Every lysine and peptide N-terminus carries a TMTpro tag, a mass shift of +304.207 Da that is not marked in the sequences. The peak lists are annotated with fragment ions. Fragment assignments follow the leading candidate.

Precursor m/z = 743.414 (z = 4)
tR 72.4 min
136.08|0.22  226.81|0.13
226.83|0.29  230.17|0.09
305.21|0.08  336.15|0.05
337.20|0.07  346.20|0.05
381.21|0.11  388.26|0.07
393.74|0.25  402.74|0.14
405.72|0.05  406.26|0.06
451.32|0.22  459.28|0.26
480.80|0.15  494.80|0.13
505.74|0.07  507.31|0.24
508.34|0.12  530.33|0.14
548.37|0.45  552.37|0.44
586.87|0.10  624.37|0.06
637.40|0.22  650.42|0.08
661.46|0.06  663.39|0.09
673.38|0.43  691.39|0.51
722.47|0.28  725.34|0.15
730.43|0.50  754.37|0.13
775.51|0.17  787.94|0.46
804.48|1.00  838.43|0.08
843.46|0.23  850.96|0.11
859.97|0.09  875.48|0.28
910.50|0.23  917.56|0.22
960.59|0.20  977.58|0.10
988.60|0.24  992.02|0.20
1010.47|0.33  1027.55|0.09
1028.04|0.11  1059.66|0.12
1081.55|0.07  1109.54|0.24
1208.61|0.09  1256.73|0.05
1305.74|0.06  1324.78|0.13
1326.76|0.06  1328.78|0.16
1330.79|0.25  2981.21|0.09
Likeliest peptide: unknown

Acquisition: Protease: trypsin. The instrument used was Orbitrap Fusion Lumos.